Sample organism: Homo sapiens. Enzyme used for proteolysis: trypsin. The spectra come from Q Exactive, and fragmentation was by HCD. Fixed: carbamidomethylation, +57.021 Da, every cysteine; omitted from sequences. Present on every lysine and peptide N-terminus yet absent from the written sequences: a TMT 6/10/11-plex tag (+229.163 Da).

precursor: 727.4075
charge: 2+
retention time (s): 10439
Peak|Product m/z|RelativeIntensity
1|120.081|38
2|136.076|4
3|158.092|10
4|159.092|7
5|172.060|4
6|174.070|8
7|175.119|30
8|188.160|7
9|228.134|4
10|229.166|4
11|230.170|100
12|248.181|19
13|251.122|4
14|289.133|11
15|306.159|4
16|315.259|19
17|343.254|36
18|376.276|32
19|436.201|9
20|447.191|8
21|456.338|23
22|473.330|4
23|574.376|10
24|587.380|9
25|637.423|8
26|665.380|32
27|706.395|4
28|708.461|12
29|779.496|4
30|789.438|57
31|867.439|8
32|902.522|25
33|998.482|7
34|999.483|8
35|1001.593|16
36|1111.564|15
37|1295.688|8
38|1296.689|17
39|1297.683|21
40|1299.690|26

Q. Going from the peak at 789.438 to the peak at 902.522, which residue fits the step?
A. They sit 113.084 apart, and that matches leucine or isoleucine (L/I) (residue mass 113.084).

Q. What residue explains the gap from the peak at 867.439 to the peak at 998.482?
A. The separation is 131.043, consistent with methionine (M) at residue mass 131.040.

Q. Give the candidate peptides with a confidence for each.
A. LLMSDIVFMR
Confidence in the match: 99%

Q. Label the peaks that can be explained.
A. 120.081 imm. F, 158.092 y1-NH3, 175.119 y1, 230.170 tag ion, 289.133 y2-NH3, 306.159 y2, 315.259 a1, 343.254 b1, 436.201 y3-NH3, 447.191 LMSD internal, 456.338 b2, 587.380 b3, 665.380 y5, 789.438 b5, 867.439 y7, 902.522 b6, 998.482 y8, 999.483 y8 iso1, 1001.593 b7, 1111.564 y9

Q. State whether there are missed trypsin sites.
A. None present.